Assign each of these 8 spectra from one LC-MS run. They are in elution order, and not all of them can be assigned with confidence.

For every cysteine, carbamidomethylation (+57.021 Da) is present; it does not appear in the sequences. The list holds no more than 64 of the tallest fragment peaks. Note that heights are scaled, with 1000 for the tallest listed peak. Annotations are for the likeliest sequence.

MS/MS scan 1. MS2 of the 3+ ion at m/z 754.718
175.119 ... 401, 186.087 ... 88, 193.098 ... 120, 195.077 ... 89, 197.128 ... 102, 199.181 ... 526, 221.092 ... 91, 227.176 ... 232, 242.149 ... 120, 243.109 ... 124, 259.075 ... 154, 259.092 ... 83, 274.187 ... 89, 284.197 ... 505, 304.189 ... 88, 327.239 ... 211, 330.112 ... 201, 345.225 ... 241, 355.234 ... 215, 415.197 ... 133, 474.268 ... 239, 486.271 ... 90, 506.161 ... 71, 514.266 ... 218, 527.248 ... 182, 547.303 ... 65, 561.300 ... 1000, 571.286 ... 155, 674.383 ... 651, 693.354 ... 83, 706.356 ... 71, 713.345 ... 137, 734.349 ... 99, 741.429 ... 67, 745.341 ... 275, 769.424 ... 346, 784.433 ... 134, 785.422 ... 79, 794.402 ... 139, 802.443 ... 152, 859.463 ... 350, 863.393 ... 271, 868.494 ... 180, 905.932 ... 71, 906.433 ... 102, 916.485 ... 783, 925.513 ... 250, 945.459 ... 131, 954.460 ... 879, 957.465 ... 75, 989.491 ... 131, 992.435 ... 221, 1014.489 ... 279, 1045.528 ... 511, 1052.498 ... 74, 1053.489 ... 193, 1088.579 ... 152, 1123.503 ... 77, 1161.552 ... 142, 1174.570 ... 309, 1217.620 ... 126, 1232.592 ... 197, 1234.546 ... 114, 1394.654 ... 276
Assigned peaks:
561.300  y5
954.460  y18^2
916.485  y9
674.383  y6
199.181  a2
1045.528  y10
284.197  b3
175.119  y1
859.463  y8
769.424  b8
1174.570  y11
1394.654  y13
925.513  b10
345.225  y3
474.268  y4
227.176  b2
514.266  y10-H2O^2
355.234  b4
327.239  a4
868.494  b9
571.286  internal PPGYVG
1088.579  b11
802.443  y7
784.433  y7-H2O
415.197  internal PPGY
945.459  y18-H2O^2
1217.620  b12
243.109  internal GGQ
242.149  internal QL
193.098  internal GY-CO
906.433  y17^2 13C
221.092  internal GY
274.187  y2
186.087  internal GQ
259.092  internal EE
785.422  y7-NH3
905.932  y17^2
741.429  a8
First choice: LIGAPPGYVGYEEGGQLSEAVR
Estimated probability: 99%
Bond coverage: 18 of 21; Species: Synechocystis sp.

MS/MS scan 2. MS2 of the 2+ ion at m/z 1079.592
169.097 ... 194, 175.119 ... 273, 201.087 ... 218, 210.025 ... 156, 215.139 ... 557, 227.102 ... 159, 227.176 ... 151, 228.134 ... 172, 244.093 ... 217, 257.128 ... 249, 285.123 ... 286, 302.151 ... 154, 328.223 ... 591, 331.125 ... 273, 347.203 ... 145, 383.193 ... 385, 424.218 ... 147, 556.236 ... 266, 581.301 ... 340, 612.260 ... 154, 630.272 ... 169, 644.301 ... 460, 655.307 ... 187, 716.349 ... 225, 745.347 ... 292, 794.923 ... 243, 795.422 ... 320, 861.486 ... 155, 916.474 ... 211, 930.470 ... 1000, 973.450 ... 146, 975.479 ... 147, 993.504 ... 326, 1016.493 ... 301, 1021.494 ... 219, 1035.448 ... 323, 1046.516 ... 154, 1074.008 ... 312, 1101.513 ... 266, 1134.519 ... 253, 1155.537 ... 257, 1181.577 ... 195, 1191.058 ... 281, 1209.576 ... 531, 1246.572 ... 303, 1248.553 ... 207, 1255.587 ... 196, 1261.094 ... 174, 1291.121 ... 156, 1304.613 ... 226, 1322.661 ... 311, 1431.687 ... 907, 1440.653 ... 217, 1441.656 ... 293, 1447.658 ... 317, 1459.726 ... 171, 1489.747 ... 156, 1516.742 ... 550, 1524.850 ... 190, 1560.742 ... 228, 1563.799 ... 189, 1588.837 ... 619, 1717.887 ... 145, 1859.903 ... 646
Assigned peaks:
1588.837  y17
328.223  b3
215.139  b2
795.422  y17^2 13C
794.923  y17^2
861.486  y9
1717.887  y18
First choice: TLLIEPTSGNTGIALAM(+15.99)VAAAK
Estimated probability: 60%

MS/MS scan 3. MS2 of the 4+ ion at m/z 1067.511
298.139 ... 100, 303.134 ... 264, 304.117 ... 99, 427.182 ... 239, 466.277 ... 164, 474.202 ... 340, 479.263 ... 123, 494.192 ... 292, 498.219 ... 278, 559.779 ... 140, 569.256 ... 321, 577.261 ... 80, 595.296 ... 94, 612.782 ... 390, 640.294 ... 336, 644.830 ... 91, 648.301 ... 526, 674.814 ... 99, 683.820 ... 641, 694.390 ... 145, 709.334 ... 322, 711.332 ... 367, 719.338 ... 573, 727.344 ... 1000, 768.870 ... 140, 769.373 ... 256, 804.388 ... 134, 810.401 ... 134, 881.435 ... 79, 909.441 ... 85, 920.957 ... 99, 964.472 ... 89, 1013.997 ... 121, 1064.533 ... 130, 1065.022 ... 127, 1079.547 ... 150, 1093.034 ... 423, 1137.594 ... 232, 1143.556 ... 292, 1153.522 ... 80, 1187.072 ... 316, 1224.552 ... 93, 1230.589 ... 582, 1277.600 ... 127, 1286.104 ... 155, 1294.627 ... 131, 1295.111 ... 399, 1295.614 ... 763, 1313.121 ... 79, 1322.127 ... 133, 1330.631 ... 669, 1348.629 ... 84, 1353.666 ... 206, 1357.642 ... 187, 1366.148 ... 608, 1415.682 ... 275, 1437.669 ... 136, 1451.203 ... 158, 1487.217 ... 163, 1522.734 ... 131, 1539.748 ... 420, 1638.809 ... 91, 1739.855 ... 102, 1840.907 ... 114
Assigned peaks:
727.344  b7
1295.614  y22^2 13C
1330.631  y23^2
1366.148  y24^2
1230.589  y21^2
1093.034  y18^2
1539.748  y12
1295.111  y22^2
474.202  b4
709.334  b7-H2O
569.256  internal PAEEAA
1187.072  y20^2
1143.556  y19^2
498.219  internal PAEEA
1415.682  y25^2
427.182  internal PAEE
1137.594  y9
1353.666  y11
1357.642  y24-NH3^2
466.277  y3
1451.203  y26^2
1286.104  y22-H2O^2
694.390  y5
1437.669  b15
1322.127  y23-NH3^2
479.263  internal PQPGV
1013.997  y16^2
1840.907  y15
1739.855  y14
298.139  internal PAE
920.957  y15^2
1224.552  b12
1638.809  y13
1348.629  b14-H2O
1153.522  b11
First choice: M(+15.99)TPQPGVPAEEAAAAVAAESSTGTWTTVWTDNLTDLDRYK
Estimated probability: 99%
Bond coverage: 22 of 39; Species: Synechocystis sp.

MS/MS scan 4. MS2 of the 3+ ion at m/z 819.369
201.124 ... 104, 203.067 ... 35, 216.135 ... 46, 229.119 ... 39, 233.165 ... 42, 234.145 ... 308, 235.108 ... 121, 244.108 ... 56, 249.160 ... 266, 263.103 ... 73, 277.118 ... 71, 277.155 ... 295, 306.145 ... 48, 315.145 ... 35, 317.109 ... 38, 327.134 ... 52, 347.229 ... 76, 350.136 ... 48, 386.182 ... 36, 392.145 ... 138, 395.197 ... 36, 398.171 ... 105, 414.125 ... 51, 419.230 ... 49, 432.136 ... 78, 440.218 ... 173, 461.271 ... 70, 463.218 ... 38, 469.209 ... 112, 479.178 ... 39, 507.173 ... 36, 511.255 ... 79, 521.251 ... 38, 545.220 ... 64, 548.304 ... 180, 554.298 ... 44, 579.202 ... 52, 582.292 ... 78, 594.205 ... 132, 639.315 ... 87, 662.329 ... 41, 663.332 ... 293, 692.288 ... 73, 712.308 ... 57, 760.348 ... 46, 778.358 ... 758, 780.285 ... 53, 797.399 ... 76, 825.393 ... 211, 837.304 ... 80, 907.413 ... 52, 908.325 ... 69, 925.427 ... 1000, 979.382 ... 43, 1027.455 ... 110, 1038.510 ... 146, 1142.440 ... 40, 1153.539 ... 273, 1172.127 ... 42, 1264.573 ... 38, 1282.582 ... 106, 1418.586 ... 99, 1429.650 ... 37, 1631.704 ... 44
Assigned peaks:
925.427  y8
778.358  y7
234.145  y2
277.155  b2
663.332  y6
1153.539  y10
249.160  a2
825.393  b7
548.304  y5
440.218  b3
1038.510  y9
392.145  internal DFE
235.108  internal YA
469.209  internal YYAA
1027.455  b9
1282.582  y11
398.171  internal YYA
201.124  internal IS
1418.586  b12
639.315  b6
511.255  b4
432.136  internal DDSN
582.292  b5
347.229  y3
797.399  a7
263.103  internal DF
277.118  internal FE
461.271  y4
244.108  internal GW
327.134  internal YY
907.413  y8-H2O
350.136  internal SDF
306.145  internal YAA
760.348  y7-H2O
216.135  y2-H2O
554.298  a5
1631.704  y14
229.119  internal DL
479.178  internal SDFE
1264.573  y11-H2O
317.109  internal DSN
463.218  y8^2
1429.650  y12
507.173  internal DFED
386.182  internal AAGW
203.067  internal SD
315.145  internal AGW
First choice: IYYAAGWSDFEDLFDDSNISK
Estimated probability: 99%
Bond coverage: 17 of 20; Species: Synechocystis sp.

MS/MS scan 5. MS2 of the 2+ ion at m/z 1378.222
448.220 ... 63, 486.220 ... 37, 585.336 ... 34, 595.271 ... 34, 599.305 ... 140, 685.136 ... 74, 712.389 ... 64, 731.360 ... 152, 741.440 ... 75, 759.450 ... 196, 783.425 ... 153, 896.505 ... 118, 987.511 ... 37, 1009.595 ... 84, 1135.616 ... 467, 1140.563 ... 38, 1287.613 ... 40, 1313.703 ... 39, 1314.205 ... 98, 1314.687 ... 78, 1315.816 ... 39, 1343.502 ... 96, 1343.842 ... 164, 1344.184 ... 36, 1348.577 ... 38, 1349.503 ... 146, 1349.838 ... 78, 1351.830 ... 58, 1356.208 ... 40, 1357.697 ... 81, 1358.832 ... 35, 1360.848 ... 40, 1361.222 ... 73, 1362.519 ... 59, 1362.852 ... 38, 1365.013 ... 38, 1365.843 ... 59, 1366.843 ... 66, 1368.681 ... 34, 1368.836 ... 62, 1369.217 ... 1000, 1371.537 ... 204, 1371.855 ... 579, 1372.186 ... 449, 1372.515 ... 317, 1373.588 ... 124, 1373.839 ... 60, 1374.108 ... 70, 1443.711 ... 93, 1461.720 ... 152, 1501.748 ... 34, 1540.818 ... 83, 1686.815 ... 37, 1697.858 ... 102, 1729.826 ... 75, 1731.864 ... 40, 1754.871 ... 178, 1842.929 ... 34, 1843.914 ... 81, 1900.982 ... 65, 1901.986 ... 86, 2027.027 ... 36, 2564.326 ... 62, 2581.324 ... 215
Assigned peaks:
1369.217  precursor-H2O^2
1135.616  y20^2
2581.324  b23
759.450  y6
783.425  b7
1461.720  y12
731.360  y12^2
599.305  b5
896.505  b8
1314.205  y23^2 13C
1443.711  y12-H2O
1009.595  b9
1729.826  y15-NH3
741.440  y6-H2O
712.389  b6
1313.703  y23^2
486.220  b4
2027.027  y18-NH3
585.336  y5-H2O
First choice: ELQDIIAILGLDELSEEDRLTVDR
Estimated probability: 90%
Bond coverage: 10 of 23; Species: Synechocystis sp.

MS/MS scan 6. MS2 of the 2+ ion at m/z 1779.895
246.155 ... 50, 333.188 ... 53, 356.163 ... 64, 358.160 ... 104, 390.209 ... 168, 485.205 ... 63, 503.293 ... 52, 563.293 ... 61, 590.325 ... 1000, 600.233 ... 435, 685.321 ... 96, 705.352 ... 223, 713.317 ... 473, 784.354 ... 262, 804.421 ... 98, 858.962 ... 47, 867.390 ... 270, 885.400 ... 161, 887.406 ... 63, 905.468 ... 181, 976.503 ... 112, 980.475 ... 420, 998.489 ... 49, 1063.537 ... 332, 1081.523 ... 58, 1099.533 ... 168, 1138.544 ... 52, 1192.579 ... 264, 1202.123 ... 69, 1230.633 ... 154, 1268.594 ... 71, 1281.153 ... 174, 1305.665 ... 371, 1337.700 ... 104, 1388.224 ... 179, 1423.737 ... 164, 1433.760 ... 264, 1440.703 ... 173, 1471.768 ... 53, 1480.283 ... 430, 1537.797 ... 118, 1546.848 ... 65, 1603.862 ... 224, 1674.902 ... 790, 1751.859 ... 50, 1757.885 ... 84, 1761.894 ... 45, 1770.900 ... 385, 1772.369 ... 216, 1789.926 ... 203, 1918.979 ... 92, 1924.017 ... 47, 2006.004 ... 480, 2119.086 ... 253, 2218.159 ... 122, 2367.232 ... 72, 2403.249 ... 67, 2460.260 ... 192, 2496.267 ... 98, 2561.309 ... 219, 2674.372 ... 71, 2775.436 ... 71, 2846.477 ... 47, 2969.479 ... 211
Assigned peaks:
590.325  y6
1674.902  y17
2006.004  y20
713.317  b6
600.233  b5
1480.283  y30^2
980.475  b9-H2O
1770.900  precursor-H2O^2
1305.665  y13
1063.537  y11
867.390  b8-H2O
1192.579  y12
1433.760  y14
784.354  b7
2119.086  y21
1603.862  y16
705.352  y7
2561.309  y26
2969.479  b29
1789.926  y18
2460.260  y25
905.468  y9
1388.224  y28^2
1281.153  y26^2
1440.703  b14
390.209  y4
1099.533  b10
1423.737  y29^2
885.400  b8
1230.633  y25^2
2218.159  y22
1537.797  y31^2
976.503  y10
1337.700  y27^2
358.160  internal LED
804.421  y8
2496.267  b24
685.321  a6
1918.979  y19
2674.372  y27
2775.436  y28
1202.123  y24^2
2403.249  y24
1546.848  y15
356.163  b3
485.205  b4
1081.523  b10-H2O
333.188  y3
1471.768  y30-NH3^2
503.293  y5
1138.544  b11-H2O
246.155  y2
1751.859  b17-H2O
998.489  b9
2846.477  y29
First choice: (-17.03)-QMLEDIATLTGGQVISEDAGLKLESATVDSLGSAR
Estimated probability: 99%
Bond coverage: 30 of 34; Species: Synechocystis sp.

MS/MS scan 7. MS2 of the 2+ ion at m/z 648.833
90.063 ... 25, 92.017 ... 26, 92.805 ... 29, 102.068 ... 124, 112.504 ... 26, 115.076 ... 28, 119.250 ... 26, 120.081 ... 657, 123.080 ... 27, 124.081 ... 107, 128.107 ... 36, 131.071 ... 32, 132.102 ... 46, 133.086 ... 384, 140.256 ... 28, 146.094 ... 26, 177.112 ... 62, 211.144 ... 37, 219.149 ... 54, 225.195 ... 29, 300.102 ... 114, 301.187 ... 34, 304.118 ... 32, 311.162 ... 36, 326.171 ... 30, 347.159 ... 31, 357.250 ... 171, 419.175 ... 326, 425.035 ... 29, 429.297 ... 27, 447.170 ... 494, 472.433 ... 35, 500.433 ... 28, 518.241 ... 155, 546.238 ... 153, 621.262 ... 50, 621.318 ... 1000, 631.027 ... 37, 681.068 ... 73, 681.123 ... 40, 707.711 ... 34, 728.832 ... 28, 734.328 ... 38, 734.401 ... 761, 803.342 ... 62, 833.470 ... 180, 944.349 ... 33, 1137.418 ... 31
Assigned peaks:
621.318  y5
734.401  y6
120.081  imm(F)
447.170  b4-NH3
833.470  y7
546.238  b5-NH3
300.102  b3-NH3
211.144  internal LP
311.162  y5^2
First choice: QGMFVLPFMAR
Estimated probability: 90%
Bond coverage: 3 of 10; Species: Synechocystis sp.

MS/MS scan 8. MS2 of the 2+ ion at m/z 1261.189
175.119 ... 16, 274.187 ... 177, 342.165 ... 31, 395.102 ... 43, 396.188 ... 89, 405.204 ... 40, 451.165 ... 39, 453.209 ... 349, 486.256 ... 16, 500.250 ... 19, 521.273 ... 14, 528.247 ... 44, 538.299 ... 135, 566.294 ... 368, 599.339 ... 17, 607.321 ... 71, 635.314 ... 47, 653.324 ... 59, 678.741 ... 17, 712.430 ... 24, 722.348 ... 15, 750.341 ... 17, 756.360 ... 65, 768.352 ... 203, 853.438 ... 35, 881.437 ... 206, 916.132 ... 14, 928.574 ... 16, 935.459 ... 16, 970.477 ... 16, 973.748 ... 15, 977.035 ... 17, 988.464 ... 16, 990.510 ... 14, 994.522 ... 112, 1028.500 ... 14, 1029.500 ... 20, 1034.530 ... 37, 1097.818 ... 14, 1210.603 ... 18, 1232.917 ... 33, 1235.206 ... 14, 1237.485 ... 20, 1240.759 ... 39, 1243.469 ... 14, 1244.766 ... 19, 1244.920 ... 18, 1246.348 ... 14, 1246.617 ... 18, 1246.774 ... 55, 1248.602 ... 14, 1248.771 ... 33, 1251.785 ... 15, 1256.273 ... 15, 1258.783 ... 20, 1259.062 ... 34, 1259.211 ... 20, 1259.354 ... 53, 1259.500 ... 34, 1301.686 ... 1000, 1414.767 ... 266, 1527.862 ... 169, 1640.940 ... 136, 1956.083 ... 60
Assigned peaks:
1301.686  y12
566.294  b6
453.209  b5
1414.767  y13
881.437  b9
768.352  b8
274.187  y2
1527.862  y14
1640.940  y15
538.299  a6
994.522  b10
396.188  b4
607.321  y5
1956.083  y18
653.324  b7
635.314  b7-H2O
1034.530  y9
853.438  a9
750.341  b8-H2O
935.459  y8
175.119  y1
722.348  y6
First choice: (-17.03)-QGVQGISDIIIIPGLVNVDFADVR
Estimated probability: 99%
Bond coverage: 15 of 23; Species: Synechocystis sp.

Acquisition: The sample under study is from Synechocystis sp. PCC 6803 substr. GT-I. Experimental condition: strain: PCC 6803 substrain GT-I; material: cells; medium: BG-11; setting: turbidostat photobioreactor, artificial day-night light regime, 7% CO2. Proteolysis was carried out with trypsin. Spectra from Q Exactive HF, fragmentation method HCD.